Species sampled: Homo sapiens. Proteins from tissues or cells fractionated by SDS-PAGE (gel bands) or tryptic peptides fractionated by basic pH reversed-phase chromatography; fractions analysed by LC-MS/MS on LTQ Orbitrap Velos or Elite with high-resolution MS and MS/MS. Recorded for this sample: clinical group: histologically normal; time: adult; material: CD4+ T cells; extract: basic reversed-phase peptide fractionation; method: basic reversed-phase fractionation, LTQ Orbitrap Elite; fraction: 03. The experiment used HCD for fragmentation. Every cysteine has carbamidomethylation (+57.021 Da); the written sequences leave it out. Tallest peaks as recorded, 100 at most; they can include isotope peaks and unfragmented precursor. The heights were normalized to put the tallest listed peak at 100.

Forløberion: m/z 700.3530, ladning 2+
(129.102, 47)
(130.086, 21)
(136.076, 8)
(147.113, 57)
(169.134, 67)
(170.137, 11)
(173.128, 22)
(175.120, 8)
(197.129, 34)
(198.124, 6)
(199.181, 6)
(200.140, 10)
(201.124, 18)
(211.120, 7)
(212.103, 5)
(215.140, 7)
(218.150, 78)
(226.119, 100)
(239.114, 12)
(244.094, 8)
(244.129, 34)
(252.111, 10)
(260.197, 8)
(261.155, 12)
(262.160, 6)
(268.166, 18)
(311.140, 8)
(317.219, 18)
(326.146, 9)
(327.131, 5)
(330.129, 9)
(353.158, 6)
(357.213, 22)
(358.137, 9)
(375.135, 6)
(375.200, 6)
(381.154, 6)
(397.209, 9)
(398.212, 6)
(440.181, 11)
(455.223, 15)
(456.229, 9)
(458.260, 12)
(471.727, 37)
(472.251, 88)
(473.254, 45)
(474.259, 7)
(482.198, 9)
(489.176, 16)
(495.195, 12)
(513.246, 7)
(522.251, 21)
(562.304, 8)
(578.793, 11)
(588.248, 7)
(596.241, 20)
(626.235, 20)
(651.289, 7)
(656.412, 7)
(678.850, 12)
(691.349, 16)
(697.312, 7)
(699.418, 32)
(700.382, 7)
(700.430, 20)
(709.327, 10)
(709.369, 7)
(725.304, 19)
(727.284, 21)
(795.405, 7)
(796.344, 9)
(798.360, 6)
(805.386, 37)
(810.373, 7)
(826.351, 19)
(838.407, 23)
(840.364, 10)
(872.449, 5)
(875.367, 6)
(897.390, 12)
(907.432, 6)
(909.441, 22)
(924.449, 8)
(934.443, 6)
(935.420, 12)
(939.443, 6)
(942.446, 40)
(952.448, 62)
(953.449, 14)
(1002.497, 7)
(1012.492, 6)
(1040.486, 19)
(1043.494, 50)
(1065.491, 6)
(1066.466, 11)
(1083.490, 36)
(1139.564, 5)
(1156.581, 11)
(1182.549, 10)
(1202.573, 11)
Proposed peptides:
  (carb)-SLLTHNENMVAK (confidence 99%)
Calculated monoisotopic mass: 1398.6925 Da
Mass error: -0.8 ppm
Share of listed intensity explained: 56%
Neutral mass: 1398.691 Da
Residues whose order the peaks leave open: S1-L2
Assignments: y1-H2O at 129.10, y1-NH3 at 130.09, y1 at 147.11, int(LT-H2O) at 197.13, y2-H2O at 200.14, y2-NH3 at 201.12, int(TH-CO) at 211.12, int(LT) at 215.14, y2 at 218.15, b2-H2O at 226.12, int(TH) at 239.11, int(NE) at 244.09, b2 at 244.13, int(HN) at 252.11, y3 at 317.22, int(THN) at 353.16, b3 at 357.21, int(NEN) at 358.14, int(ENM) at 375.14, int(HNE) at 381.15, b4 at 458.26, y8++ at 471.73, int(THNE) at 482.20, int(NENM) at 489.18, int(HNEN) at 495.20, y9-H2O++ at 513.25, y9++ at 522.25, y5 at 562.30, y10++ at 578.79, y6 at 691.35, b6 at 709.37, y7 at 805.39, b7 at 838.41, a8 at 924.45, b8-H2O at 934.44, b8-NH3 at 935.42, y8 at 942.45, b8 at 952.45, b8 iso1 at 953.45, y9 at 1043.49, b9-NH3 at 1066.47, b9 at 1083.49, y10 at 1156.58, b10 at 1182.55